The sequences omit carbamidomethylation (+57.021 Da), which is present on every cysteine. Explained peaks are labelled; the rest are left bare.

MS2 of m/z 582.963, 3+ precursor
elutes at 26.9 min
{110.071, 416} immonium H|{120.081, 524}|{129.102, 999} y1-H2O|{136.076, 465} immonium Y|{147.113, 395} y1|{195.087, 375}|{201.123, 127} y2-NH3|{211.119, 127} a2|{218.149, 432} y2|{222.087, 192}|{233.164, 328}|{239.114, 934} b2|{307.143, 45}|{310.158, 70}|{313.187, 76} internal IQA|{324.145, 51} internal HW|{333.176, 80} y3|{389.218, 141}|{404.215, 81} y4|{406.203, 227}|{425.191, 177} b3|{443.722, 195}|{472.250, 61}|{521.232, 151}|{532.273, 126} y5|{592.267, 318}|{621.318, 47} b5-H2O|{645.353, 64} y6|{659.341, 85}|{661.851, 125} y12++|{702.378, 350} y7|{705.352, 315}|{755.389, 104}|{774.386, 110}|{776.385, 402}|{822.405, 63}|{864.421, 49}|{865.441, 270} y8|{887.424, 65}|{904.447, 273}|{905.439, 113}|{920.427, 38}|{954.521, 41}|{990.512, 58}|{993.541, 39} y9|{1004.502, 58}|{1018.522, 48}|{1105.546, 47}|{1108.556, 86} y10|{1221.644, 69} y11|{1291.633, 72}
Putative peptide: THWTLDKYGIQADAK
Est. probability: 99%
Lower-ranked matches: nothing close
Modifications: none
Chemical formula: C79H119N21O24
Theoretical neutral mass: 1745.8737 Da
Explained intensity: 55%
Cleavages seen: 13 of 14
Source protein: Fermitin family homolog 2 (FERMT2, Q96AC1)
Location: 75-89
Order taken from the database: T1-H2

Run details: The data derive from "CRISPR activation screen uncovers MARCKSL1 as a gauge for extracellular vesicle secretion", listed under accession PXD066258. The sample derives from Homo sapiens. The sample was digested using trypsin. Fragmented using HCD.